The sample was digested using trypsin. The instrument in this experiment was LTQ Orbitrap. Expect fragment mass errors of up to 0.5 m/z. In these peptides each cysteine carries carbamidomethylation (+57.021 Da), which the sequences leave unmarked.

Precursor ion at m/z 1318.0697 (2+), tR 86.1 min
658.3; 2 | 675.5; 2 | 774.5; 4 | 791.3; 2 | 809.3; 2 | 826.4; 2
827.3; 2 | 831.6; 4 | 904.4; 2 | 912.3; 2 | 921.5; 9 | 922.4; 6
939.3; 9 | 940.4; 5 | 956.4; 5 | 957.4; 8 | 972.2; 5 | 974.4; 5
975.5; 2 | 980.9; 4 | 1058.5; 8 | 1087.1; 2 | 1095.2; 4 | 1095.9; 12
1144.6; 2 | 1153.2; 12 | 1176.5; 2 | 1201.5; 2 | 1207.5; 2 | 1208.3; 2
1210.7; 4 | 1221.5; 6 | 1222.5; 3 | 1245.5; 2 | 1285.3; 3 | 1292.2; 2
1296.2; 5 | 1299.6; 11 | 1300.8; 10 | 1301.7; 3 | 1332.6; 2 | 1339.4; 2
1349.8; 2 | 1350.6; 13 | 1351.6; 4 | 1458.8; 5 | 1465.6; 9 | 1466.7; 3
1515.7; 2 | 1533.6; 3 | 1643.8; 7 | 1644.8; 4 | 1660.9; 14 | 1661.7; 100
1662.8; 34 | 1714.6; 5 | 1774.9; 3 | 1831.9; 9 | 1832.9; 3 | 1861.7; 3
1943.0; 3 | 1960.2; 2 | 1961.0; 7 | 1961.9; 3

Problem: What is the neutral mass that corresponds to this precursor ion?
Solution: Result 2634.125 Da; calc: (m/z − 1.00728) × 2.

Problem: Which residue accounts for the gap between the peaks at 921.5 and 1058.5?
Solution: The match is histidine (H): gap 137.0, residue mass 137.1.

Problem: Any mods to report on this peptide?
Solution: Yes, as follows: a heavy SILAC label on K22.

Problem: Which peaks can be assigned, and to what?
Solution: 774.5 = y6, 921.5 = y7 +F, 1058.5 = y8 +H, 1221.5 = y9 +Y, 1350.6 = y10 +E, 1465.6 = y11 +D, 1661.7 = y13 +PV, 831.6 = y13 2+, 1774.9 = y14 +I, 1831.9 = y15 +G, 1961.0 = y16 +E, 980.9 = y16 2+, 1095.9 = y18 2+ +ND, 1153.2 = y19 2+ +D, 1210.7 = y20 2+ +D, 974.4 = b9, 1714.6 = b15, 1861.7 = b16 +F, 904.4 = y7-NH3, 1332.6 = y10-H2O, 1643.8 = y13-H2O, 1943.0 = y16-H2O, 956.4 = b9-H2O, 957.4 = b9-NH3, 922.4 = y7 iso1, 975.5 = b9 iso1, 1222.5 = y9 iso1, 1351.6 = y10 iso1, 1466.7 = y11 iso1, 1662.8 = y13 iso1, 1832.9 = y15 iso1, 1961.9 = y16 iso1

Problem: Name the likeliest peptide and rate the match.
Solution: TNDDNDEGIPVDEYHFCQYLGK[Label:13C(6)]
How sure: 0.99

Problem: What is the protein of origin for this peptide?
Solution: Glucan 1,3-beta-glucosidase I/II (EXG1, P23776), residues 78 to 99.

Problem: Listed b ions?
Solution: b9, b15 and b16.

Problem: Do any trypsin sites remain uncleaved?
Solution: It has none.

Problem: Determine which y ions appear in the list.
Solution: y6, y7, y8, y9, y10, y11, y13, y14, y15, y16, y18, y19 and y20.